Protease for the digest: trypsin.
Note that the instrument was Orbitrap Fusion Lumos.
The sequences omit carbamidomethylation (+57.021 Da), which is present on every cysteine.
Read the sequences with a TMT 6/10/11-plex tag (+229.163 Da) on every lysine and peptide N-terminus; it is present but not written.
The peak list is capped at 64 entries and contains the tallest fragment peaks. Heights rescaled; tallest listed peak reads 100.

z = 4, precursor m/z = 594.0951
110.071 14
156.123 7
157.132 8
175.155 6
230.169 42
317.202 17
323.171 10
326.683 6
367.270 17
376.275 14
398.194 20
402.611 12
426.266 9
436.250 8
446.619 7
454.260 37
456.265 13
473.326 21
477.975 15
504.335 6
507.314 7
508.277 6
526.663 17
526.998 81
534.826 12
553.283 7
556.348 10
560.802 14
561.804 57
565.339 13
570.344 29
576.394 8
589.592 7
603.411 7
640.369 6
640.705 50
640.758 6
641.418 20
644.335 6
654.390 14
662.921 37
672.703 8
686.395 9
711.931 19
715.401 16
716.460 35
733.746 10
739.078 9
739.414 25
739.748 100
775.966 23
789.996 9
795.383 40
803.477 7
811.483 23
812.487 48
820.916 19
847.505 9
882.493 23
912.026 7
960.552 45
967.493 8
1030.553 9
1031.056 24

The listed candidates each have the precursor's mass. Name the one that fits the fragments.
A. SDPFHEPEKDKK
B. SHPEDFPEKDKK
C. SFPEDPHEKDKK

Answer: B

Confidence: 99%
What each peak is:
y1 376.275
y2 2+ 367.270
y4 2+ 603.411
y4 3+ 402.611
y6 2+ 716.460
y6 3+ 477.975
y7 2+ 789.996
y7 3+ 526.998
y8 2+ 847.505
y8 3+ 565.339
y9 2+ 912.026
y10 2+ 960.552
y10 3+ 640.705
y11 3+ 686.395
b1 317.202
b2 454.260
b5 795.383
b5 2+ 398.194
b10 2+ 820.916
b2-H2O 436.250
a2 426.266
prec-H2O 4+ 589.592
H immonium 110.071
intact tag 230.169